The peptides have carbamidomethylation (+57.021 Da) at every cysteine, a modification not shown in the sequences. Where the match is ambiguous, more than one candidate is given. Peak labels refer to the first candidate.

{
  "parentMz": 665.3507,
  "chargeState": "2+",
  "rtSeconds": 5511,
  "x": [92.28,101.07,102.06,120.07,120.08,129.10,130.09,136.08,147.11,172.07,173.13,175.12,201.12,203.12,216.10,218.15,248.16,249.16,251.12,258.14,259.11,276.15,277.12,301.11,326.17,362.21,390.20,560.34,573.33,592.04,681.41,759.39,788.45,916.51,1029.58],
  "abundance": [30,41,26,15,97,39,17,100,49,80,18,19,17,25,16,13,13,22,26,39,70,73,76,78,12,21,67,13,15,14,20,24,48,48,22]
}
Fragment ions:
147.11 → y1 +K
218.15 → y2 +A
560.34 → y5 +QTI
788.45 → y7 +EV
916.51 → y8 +Q
172.07 → b2 +NG
301.11 → b3 +E
129.10 → y1-H2O
130.09 → y1-NH3
201.12 → y2-NH3
101.07 → imm. Q
102.06 → imm. E
Proposed peptide: NGELQEVQTIAK
How sure: 0.99
Lower-ranked matches: none
Modified residues: none | Elemental formula: C56H96N16O21 | Monoisotopic mass: 1328.6936 Da | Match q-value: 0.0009

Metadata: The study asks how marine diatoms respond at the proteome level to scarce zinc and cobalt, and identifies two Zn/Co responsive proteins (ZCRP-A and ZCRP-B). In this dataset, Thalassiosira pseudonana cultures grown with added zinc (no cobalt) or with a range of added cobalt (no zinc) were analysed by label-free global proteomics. The sample: organism: Thalassiosira pseudonana; strain: CCMP1335; material: whole cells; treatment: zinc added (no cobalt); time: log phase; medium: EDTA-buffered trace metal seawater medium. The digesting enzyme was trypsin. The instrument in this experiment was Q Exactive.